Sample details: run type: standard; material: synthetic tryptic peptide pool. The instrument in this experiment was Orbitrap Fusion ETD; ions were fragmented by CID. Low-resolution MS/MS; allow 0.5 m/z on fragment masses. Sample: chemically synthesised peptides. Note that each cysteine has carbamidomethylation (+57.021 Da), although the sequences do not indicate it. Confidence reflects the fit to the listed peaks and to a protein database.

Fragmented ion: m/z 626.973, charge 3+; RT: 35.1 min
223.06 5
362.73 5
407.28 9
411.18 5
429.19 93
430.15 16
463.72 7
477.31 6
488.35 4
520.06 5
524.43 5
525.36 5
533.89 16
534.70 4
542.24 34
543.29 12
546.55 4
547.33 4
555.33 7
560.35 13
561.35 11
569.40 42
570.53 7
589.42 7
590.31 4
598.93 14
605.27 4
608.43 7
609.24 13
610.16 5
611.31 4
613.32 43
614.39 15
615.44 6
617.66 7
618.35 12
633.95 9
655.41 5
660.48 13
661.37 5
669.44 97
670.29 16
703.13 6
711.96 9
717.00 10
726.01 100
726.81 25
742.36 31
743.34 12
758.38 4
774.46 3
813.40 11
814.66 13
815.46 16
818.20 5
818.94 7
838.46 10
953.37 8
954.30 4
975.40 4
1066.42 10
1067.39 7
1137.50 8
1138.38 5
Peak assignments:
mz,ion
223.06,a2
407.28,y8(2+)
411.18,y4-18
429.19,y4
430.15,y4 isotope
463.72,y9(2+)
477.31,b7(2+)
533.89,b8(2+)
542.24,y5
543.29,y5 isotope
560.35,b9-18(2+)
569.40,b9(2+)
613.32,y6
614.39,y6 isotope
633.95,b10(2+)
660.48,b11-18(2+)
669.44,b11(2+)
717.00,b12-18(2+)
726.01,b12(2+)
742.36,y7
743.34,y7 isotope
758.38,y13(2+)
774.46,b13(2+)
813.40,y8
838.46,b14(2+)
953.37,b7
954.30,b7 isotope
1066.42,b8
1067.39,b8 isotope
1137.50,b9
1138.38,b9 isotope
Possible sequences:
#1 SYLCHYELAEALPQGK: 0.99
Formula: C84H127N21O26S; Theoretical neutral mass: 1877.8982 Da; Matched intensity: 72%; Cleavages seen: 9 of 15; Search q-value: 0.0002; Precursor neutral mass: 1877.897 Da